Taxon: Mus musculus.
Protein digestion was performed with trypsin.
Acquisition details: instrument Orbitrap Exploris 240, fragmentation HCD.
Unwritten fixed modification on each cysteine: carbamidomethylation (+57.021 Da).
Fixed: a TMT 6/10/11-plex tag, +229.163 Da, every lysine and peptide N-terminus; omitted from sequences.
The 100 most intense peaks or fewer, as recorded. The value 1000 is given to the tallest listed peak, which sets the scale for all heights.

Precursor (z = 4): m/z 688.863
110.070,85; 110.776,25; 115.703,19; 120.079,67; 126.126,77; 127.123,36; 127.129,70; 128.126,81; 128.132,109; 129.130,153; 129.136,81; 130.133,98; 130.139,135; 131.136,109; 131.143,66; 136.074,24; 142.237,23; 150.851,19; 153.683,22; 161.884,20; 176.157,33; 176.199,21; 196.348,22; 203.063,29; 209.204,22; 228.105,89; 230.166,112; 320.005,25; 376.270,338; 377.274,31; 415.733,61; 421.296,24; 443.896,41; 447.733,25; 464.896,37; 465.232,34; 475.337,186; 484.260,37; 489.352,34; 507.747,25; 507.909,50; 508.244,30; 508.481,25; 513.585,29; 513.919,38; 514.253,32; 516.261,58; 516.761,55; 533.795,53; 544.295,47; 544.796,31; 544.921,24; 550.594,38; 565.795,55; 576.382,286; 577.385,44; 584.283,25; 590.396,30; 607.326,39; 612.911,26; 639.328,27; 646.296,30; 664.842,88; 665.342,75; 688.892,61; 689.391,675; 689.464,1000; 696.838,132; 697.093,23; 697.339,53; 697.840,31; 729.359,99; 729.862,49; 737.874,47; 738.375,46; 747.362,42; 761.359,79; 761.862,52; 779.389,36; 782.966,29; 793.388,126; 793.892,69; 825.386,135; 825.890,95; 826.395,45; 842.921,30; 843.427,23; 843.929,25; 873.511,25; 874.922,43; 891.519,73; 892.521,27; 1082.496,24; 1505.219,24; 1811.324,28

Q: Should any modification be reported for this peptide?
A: Yes. Modification list: oxidation on M1.

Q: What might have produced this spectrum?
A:
- M(ox)RFVDHVFDEQVIDSLTVK (prob. 99%)

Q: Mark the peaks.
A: 376.27 y1, 576.38 y3, 475.34 y2, 129.13 reporter ion, 130.14 reporter ion, 825.39 b11 2+, 696.84 b9 2+, 230.17 whole tag, 128.13 reporter ion, 131.14 reporter ion, 130.13 reporter ion, 825.89 b11 2+ isotope, 110.07 H immonium, 129.14 reporter ion, 128.13 reporter ion, 761.36 b10 2+, 126.13 reporter ion, 891.52 y6, 127.13 reporter ion, 120.08 F immonium, 131.14 reporter ion, 516.26 b6 2+, 565.80 b7 2+, 516.76 b6 2+ isotope, 697.34 b9 2+ isotope, 761.86 b10 2+ isotope, 507.91 b10 3+, 826.40 b11 2+ 2nd isotope, 577.39 y3 isotope, 874.92 b12 2+, 550.59 b11 3+, 464.90 b9 3+, 127.12 reporter ion, 465.23 b9 3+ isotope, 377.27 y1 isotope, 697.84 b9 2+ 2nd isotope, 508.24 b10 3+ isotope, 203.06 int. DS, 639.33 b8 2+, 892.52 y6 isotope, 873.51 y6-H2O, 507.75 b6-NH3 2+, 447.73 b5 2+